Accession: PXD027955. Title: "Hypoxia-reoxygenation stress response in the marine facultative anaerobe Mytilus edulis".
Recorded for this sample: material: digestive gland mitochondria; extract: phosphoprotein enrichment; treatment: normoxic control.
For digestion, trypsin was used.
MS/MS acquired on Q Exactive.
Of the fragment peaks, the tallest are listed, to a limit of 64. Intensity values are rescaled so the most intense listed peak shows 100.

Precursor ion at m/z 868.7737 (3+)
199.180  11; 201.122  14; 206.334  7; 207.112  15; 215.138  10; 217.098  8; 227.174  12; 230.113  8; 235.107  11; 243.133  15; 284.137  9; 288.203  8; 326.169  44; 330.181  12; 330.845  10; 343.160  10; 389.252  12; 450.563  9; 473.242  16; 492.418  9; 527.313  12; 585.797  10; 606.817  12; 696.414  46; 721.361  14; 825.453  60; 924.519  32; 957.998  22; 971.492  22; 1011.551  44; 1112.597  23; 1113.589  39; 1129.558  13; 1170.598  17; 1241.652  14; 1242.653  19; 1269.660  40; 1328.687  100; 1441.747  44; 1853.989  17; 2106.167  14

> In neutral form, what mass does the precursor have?
Result 2603.299 Da; calc: (m/z − 1.00728) × 3.

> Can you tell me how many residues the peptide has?
The peptide is 23 residues long.

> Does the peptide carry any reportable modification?
The answer is no.

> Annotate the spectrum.
1328.687: y12, 825.453: y7, 696.414: y6, 1011.551: y9, 1441.747: y13, 326.169: internal PLD, 924.519: y8, 1112.597: y10, 1242.653: y11 iso1, 473.242: internal PLDF, 207.112: a2, 201.122: internal SI, 1241.652: y11, 389.252: y3, 330.181: b3-H2O, 235.107: b2, 343.160: internal IDN, 215.138: internal TL, 288.203: y2, 217.098: b2-H2O

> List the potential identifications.
FSIDNNPLDFLSETSVEGLHTLR
P(correct): 0.99